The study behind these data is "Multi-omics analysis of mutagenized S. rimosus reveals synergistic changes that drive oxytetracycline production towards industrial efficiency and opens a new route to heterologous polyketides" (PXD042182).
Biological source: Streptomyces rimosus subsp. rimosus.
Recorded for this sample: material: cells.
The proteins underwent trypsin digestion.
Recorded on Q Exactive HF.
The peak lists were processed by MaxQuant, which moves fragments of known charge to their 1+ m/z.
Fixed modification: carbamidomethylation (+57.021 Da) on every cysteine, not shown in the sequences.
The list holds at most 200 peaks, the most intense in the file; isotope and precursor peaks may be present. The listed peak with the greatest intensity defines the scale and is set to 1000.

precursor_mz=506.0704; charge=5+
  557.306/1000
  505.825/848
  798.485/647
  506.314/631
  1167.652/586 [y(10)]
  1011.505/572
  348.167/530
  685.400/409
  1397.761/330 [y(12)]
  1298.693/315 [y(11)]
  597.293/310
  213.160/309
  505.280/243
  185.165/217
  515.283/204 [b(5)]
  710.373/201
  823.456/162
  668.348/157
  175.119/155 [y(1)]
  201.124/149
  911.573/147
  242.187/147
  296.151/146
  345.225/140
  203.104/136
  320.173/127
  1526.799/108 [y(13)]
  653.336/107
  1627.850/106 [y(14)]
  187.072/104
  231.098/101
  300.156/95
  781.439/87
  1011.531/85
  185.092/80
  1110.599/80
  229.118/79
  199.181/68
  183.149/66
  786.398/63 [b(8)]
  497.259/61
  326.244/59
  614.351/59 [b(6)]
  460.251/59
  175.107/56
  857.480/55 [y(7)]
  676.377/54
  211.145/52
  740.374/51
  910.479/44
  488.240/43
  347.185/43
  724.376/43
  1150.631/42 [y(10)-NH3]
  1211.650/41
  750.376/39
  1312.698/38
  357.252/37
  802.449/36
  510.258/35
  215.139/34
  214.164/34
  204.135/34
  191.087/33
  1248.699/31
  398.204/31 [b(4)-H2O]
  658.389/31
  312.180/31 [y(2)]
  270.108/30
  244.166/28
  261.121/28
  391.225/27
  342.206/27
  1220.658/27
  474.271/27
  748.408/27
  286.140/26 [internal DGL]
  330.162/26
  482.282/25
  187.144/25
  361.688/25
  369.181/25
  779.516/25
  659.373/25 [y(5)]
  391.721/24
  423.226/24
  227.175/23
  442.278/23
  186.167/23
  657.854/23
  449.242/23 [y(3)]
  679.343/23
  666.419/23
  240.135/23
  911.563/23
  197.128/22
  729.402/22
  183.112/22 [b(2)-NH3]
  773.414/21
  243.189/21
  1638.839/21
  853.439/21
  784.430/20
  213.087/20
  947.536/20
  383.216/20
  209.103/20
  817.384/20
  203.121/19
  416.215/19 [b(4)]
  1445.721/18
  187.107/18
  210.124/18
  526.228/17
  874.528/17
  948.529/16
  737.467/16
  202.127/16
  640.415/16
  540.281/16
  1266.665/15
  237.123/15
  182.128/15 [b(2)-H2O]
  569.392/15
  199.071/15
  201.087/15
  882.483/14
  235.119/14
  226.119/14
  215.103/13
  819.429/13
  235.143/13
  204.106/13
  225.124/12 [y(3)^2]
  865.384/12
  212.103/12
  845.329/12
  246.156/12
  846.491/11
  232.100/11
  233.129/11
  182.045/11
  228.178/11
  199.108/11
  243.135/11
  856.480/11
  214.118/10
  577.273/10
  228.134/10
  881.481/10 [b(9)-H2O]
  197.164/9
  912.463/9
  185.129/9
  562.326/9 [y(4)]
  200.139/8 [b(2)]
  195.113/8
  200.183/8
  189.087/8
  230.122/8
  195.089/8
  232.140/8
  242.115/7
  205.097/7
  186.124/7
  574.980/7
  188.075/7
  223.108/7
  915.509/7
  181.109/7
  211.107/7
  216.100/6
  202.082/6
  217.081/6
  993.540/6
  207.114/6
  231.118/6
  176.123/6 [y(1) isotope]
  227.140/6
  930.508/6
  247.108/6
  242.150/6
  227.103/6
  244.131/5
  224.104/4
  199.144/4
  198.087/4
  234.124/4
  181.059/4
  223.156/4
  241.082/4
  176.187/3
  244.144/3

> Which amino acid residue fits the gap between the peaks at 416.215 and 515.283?
gap=99.068; residue=valine (V); residue mass=99.068

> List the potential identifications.
KAESVVDGLTEVMPGRPTPLHHR
Confidence in the match: 99%
Other possibilities: none found